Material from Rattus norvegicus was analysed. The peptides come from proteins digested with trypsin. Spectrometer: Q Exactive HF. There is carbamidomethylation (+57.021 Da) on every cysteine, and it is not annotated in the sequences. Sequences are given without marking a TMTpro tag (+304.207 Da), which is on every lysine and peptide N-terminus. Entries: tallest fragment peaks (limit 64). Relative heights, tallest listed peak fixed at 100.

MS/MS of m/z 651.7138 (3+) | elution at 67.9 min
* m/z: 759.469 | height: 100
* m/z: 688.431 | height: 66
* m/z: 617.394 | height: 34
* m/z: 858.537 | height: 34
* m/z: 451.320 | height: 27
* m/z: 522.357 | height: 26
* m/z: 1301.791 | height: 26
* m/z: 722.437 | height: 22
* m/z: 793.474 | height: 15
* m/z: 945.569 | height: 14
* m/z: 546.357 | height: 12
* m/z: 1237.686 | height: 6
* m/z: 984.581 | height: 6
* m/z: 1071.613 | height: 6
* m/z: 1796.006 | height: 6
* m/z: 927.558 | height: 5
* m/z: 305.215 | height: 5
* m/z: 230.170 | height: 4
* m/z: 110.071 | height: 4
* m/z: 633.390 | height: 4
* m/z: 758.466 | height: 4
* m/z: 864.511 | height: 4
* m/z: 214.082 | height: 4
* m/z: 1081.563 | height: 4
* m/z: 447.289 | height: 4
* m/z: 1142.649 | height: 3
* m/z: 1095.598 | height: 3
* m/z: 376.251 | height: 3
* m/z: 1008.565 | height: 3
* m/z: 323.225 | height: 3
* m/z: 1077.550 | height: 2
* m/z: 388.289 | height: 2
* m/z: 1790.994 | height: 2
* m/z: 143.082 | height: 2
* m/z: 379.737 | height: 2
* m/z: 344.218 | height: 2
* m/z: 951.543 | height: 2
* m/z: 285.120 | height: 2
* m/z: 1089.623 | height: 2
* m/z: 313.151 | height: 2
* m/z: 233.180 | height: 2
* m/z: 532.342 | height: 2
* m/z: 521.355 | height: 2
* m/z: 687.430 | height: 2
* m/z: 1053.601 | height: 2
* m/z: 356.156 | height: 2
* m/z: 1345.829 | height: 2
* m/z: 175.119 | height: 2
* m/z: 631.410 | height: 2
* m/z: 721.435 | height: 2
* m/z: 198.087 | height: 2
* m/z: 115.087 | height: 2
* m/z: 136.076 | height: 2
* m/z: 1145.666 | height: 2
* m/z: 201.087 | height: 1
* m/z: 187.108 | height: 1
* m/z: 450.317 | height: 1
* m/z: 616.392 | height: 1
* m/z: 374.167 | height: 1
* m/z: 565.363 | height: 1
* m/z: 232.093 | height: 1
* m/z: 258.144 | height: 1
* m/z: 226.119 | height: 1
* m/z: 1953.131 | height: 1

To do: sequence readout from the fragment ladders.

For precursor m/z 651.7138 and charge 3+: neutral mass 1952.120 Da.

The y-ion series, read from the C-terminus, with a start of 19.018 (water plus a proton):
y1 451.320: +432.302 = K(+304.21)
y2 522.357: +71.037 = A
y4 722.437: +200.080 = maybe A + E; order not shown
y5 793.474: +71.037 = A
y6 864.511: +71.037 = A
y7 951.543: +87.032 = S
y8 1008.565: +57.022 = G
y9 1095.598: +87.033 = S
What is left from the last y ion to MH+: 857.53 = a gap, left open

b series, N-terminal end first, starting from the mass of a proton (1.007):
b1 376.251: +375.244 = A with the terminal +304.21
b2 447.289: +71.038 = A
b3 546.357: +99.068 = V
b4 617.394: +71.037 = A
b5 688.431: +71.037 = A
b6 759.469: +71.038 = A
b7 858.537: +99.068 = V
b8 945.569: +87.032 = S
b10 1089.623: +144.054 = maybe G + S; order not shown

What the steps support is AAVAAAVSGSAA[gap 200.080]AK; they leave the rest open.

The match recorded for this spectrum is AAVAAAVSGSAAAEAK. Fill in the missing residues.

The gap of 200.080 is AE, calculated 200.080.
Calculated mass 1952.119 Da; observed 1952.120 Da.

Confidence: 0.99
Fragment annotation: b6 = 759.469 | b5 = 688.431 | b4 = 617.394 | b7 = 858.537 | y1 = 451.320 | y2 = 522.357 | y4 = 722.437 | y5 = 793.474 | b8 = 945.569 | b3 = 546.357 | b9-H2O = 984.581 | b10-H2O = 1071.613 | b8-H2O = 927.558 | cleaved tag = 305.215 | y3-H2O = 633.390 | y6 = 864.511 | internal-SGS-H2O = 214.082 | b2 = 447.289 | b11-H2O = 1142.649 | y9 = 1095.598 | b1 = 376.251 | y8 = 1008.565 | internal-AA = 143.082 | y7 = 951.543 | b10 = 1089.623 | internal-AA-CO = 115.087 | internal-AE = 201.087 | internal-VS = 187.108 | internal-SGS = 232.093 | internal-AVS = 258.144 | prec = 1953.131